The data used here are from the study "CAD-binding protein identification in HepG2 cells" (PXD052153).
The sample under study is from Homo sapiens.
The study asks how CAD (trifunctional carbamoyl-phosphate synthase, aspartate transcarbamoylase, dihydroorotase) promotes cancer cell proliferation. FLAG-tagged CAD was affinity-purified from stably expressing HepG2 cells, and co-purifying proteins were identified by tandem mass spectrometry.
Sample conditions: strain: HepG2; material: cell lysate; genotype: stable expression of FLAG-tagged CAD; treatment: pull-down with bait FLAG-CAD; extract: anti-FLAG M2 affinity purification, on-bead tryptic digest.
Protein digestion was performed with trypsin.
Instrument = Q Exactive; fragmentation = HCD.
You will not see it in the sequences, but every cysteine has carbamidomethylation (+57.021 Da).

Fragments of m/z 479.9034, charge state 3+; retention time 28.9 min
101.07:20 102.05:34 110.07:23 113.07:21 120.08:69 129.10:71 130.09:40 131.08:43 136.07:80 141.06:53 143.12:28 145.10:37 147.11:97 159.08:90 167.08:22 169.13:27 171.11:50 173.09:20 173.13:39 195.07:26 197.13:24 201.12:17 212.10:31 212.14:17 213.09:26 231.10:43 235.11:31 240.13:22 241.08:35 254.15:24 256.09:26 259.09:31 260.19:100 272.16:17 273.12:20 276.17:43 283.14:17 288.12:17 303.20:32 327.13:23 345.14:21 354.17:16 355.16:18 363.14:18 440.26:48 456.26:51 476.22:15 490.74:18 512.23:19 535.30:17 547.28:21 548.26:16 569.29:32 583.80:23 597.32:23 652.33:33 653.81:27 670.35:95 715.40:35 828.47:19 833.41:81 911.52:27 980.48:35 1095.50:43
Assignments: 147.11 [y1 +K]; 303.20 [y3 +GV]; 440.26 [y4 +H]; 670.35 [y6 +TE]; 833.41 [y7 +Y]; 980.48 [y8 +F]; 490.74 [y8 2+]; 1095.50 [y9 +D]; 548.26 [y9 2+]; 171.11 [b2 +LG]; 272.16 [b3 +T]; 129.10 [y1-H2O]; 130.09 [y1-NH3]; 653.81 [y12-H2O 2+]; 254.15 [b3-H2O]; 143.12 [a2]; 288.12 [internal TAD]; 345.14 [internal GTAD]; 102.05 [Imm-E]; 110.07 [Imm-H]; 120.08 [Imm-F]; 136.07 [Imm-Y]
Possible identities:
* LGTADFYTEHGVK | 0.99
Explained intensity: 43%
Bond coverage: 9 of 12
Species: Homo sapiens
Measured neutral mass: 1436.688 Da